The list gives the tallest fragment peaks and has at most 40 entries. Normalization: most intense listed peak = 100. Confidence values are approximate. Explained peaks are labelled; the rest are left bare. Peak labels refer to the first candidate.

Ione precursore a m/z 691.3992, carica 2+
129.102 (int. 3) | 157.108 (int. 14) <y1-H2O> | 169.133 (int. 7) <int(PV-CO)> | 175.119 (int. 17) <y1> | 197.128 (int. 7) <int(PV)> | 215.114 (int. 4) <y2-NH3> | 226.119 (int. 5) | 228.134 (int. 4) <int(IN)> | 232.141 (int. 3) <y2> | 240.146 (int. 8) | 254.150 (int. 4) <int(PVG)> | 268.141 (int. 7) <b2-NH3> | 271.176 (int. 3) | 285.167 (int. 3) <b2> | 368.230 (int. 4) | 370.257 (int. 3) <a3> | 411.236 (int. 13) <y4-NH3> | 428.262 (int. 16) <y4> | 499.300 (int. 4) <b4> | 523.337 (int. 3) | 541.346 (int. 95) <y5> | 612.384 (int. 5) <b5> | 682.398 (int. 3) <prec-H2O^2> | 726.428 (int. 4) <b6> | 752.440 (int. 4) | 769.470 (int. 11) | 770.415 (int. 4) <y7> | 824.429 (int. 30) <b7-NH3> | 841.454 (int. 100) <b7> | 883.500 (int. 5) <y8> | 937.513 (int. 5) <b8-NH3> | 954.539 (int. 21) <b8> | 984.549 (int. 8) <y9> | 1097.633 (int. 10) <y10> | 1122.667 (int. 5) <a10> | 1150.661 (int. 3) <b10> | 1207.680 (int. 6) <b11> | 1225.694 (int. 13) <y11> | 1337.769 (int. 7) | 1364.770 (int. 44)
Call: RQITINDLPVGR
ID confidence: 0.99
PTMs: none; Matched intensity: 82%; Protein match: Peroxiredoxin prdx-2 (prdx-2, A0A0K3AUJ9); Neutral mass: 1380.784 Da; Specificity: one end was not made by the enzyme

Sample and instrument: Derived from Caenorhabditis elegans. The sample: strain: syp-4::ha(ie29); gfp::cosa-1(meIs8); genotype: HA-tagged SYP-4, GFP-tagged COSA-1; material: meiotic nuclei from germline; time: young adult (48 hours after L1); medium: peptone-enriched nematode growth medium with E. coli OP50; treatment: bait: anti-HA antibody (SYP-4::HA); extract: anti-HA immunoprecipitation, in-gel digestion. Enzymatic digestion was performed using chymotrypsin.